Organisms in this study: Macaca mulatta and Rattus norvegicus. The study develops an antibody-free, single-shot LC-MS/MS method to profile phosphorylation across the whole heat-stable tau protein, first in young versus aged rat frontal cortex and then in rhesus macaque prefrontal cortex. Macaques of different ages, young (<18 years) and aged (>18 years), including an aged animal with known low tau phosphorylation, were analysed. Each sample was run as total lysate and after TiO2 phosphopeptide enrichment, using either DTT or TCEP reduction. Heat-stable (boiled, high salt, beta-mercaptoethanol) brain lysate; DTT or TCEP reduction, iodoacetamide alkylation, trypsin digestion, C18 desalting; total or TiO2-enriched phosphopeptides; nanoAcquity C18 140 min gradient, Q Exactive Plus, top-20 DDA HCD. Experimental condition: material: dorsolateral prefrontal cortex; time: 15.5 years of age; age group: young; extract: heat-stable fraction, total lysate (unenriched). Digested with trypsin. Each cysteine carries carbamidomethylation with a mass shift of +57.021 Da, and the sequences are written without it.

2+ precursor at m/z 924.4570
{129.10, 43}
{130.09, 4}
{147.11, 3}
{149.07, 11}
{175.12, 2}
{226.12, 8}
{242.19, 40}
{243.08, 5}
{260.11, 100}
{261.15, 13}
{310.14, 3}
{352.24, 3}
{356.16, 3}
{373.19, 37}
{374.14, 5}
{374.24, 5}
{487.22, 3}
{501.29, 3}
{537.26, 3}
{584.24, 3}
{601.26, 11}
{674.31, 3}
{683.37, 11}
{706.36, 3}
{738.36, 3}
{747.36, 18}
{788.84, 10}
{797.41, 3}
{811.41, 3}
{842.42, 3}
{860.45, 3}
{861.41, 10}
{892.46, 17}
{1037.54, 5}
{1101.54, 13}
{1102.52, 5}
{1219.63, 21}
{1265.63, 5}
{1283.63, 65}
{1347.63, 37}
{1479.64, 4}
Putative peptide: MQLKPM(ox)EINPEM(ox)LNK
Reliability: 99%
Alternatives: -
Error: +0.2 ppm; Bond coverage: 8 of 14; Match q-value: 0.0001; Observed mass: 1846.899 Da; Order taken from the database: M1-Q2, P5-I8, P10-M12
Ion assignments: 260.11 = b2; 1283.63 = y11-CH4SO; 129.10 = y1-H2O; 242.19 = int(LK); 373.19 = b3; 1347.63 = y11; 747.36 = y6; 892.46 = parent-CH4SO++; 261.15 = y2; 1101.54 = b9; 683.37 = y6-CH4SO; 601.26 = int(PM(ox)EIN); 861.41 = y7; 243.08 = b2-NH3; 374.14 = int(PM(ox)E); 374.24 = y3; 1037.54 = b9-CH4SO; 130.09 = y1-NH3; 147.11 = y1; 706.36 = y12-CH4SO++; 738.36 = y12++; 674.31 = y11++; 356.16 = b3-NH3; 797.41 = y7-CH4SO; 501.29 = b4; 487.22 = int(PM(ox)EI)